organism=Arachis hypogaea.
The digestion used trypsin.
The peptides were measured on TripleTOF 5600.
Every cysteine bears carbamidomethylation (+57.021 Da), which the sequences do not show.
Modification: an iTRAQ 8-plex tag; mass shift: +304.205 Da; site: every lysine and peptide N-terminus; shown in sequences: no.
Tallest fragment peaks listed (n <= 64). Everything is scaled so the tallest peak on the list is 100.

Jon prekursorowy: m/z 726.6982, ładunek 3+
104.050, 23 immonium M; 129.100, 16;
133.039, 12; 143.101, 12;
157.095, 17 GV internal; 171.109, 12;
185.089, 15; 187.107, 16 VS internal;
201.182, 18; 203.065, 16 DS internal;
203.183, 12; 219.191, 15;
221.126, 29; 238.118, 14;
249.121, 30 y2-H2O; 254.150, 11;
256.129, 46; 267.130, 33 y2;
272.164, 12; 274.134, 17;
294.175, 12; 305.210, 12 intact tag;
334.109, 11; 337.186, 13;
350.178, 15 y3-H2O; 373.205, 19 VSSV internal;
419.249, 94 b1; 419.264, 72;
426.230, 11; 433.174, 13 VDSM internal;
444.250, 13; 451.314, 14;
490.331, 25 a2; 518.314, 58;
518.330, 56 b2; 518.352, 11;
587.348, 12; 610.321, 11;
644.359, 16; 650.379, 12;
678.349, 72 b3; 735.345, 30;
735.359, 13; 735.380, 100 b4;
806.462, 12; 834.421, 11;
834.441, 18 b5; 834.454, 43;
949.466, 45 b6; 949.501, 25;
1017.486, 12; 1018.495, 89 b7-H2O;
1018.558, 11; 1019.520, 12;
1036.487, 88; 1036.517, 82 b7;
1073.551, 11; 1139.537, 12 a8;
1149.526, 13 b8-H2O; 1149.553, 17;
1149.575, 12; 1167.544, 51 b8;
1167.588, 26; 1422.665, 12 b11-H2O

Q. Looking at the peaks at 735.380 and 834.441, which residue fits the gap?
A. The step is 99.061; valine (V) has residue mass 99.068 and matches it.

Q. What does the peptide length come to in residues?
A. Length: 18 residues.

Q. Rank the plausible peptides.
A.
#1 NVCGVDSMVSSVVATTFT [0.99]

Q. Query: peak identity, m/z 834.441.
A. The signal at m/z 834.441 corresponds to b5, namely the first 5 residues (NVCGV), charge 1+.

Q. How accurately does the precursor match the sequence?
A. Theory gives m/z 726.6956; the error is then +3.5 ppm.

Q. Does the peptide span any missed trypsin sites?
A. No missed sites.